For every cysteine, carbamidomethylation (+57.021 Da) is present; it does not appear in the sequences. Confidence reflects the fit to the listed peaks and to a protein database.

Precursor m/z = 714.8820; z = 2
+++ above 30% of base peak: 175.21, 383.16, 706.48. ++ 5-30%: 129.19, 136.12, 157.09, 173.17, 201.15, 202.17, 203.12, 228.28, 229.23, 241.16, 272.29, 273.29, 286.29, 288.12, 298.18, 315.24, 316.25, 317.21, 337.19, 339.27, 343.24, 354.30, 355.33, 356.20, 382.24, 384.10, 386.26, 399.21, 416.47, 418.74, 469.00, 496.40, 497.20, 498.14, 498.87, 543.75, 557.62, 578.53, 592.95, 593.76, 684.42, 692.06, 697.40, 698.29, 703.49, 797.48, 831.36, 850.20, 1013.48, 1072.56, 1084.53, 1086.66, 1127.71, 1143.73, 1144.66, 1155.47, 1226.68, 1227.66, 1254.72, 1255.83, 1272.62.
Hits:
1) REGPPFISEAAVR: confident
Precursor mass error: -1.9 ppm
Share of listed intensity explained: 35%
Cleavages seen: 9 of 12
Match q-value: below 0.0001
From protein: ER membrane protein complex subunit 6 (EMC6, Q9BV81)
Taxon: Homo sapiens
Order taken from the database: P4-F6, S8-E9
Annotation:
175.21: y1+ +R
416.47: y4+ +AAV
1086.66: y10+
1143.73: y11+ +G
1272.62: y12+ +E
286.29: b2+ +RE
343.24: b3+ +G
684.42: b6+ +PPF
797.48: b7+ +I
1013.48: b9+ +SE
1084.53: b10+ +A
1155.47: b11+ +A
578.53: b11++
1254.72: b12+ +V
157.09: y1-H2O+
129.19: a1+
315.24: a3+
1127.71: a11+
1226.68: a12+
399.21: y4-NH3+ or b7++
1144.66: y11+ isotope
1255.83: b12+ isotope

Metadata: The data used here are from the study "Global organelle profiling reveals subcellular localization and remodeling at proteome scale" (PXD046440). The study covers Homo sapiens and Human coronavirus OC43. Native immunoprecipitation of endogenously tagged proteins from HEK293 cells, on-bead tryptic digestion; reverse-phase nanoLC (EasyNano 1200) coupled to Orbitrap Fusion Lumos. Experimental condition: strain: HEK293; material: cells. Digest: trypsin. Instrument: Orbitrap Fusion Lumos (fragmentation by HCD). Fragment tolerance: 0.5 m/z.